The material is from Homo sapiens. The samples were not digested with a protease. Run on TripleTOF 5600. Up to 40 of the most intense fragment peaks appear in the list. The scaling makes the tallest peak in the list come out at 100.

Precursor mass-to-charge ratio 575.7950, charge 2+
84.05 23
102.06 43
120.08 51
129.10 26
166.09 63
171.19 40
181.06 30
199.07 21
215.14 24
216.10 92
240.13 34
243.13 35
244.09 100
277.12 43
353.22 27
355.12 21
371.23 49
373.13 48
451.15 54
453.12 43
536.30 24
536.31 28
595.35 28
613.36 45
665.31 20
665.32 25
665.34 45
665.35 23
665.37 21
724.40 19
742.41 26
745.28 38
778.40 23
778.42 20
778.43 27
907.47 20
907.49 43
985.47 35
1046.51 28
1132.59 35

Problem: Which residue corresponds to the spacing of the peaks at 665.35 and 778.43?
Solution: gap=113.08; residue=leucine or isoleucine (L/I); residue mass=113.08

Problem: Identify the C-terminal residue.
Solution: Phenylalanine, F.

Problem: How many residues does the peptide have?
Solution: The peptide has 9 residues.

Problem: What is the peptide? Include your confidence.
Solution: NEEIEKLEF (0.90)

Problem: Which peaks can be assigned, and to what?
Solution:
m/z 102.06: immonium E
m/z 120.08: immonium F
m/z 166.09: y1
m/z 216.10: a2
m/z 244.09: b2
m/z 277.12: y2-H2O
m/z 353.22: IEK-H2O internal
m/z 355.12: b3-H2O
m/z 371.23: IEK internal
m/z 373.13: b3
m/z 536.31: y4
m/z 665.35: y5
m/z 778.43: y6
m/z 907.47: y7
m/z 985.47: b8

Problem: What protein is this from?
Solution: A-kinase anchor protein 9 (AKAP9, Q99996), residues 2143 to 2151.

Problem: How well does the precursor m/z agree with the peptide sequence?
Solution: With a calculated m/z of 575.7850, the error comes to +17.4 ppm.